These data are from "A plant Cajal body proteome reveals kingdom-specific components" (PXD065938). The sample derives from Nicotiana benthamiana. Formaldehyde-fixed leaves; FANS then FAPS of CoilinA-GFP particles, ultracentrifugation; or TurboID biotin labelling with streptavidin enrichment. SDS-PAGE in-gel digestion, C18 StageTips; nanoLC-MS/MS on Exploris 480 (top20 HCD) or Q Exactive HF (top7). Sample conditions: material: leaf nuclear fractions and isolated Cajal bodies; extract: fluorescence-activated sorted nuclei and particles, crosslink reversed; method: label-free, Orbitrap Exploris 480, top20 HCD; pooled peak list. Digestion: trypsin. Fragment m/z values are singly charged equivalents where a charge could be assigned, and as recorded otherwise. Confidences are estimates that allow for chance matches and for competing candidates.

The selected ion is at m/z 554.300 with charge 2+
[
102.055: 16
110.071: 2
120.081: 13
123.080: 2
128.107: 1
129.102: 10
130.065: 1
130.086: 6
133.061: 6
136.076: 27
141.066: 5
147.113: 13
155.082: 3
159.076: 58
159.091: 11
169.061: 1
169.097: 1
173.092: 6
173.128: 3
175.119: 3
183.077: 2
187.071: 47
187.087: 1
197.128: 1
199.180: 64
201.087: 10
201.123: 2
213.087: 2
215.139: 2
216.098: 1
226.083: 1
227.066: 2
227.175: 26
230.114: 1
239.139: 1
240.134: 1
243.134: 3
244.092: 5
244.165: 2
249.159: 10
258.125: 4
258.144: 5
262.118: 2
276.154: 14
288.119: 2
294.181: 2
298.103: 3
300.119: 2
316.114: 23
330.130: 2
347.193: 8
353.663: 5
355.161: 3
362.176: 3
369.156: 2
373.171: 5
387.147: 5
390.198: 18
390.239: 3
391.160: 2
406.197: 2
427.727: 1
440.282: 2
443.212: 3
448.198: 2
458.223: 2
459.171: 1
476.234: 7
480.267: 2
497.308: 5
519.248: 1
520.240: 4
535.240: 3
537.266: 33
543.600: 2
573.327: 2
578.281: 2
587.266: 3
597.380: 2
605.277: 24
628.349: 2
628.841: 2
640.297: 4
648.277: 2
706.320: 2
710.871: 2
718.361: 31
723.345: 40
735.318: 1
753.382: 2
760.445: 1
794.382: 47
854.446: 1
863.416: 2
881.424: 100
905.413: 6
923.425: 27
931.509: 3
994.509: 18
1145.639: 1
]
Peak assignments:
- 147.113: y1
- 276.154: y2
- 347.193: y3
- 476.234: y4
- 605.277: y5
- 718.361: y6
- 881.424: y7
- 994.509: y8
- 227.175: b2
- 390.239: b3
- 129.102: y1-H2O
- 130.086: y1-NH3
- 258.144: y2-H2O
- 458.223: y4-H2O
- 587.266: y5-H2O
- 863.416: y7-H2O
- 199.180: a2
- 330.130: internal EEA
- 406.197: internal YLE
- 443.212: internal LEEA
- 459.171: internal EEAE
- 535.240: internal YLEE
- 102.055: immonium E
- 136.076: immonium Y
Sequences that fit:
1) LLYLEEAEK - almost certain
Mods: none; Molecular formula: C51H82N10O17; Intensity explained: 44%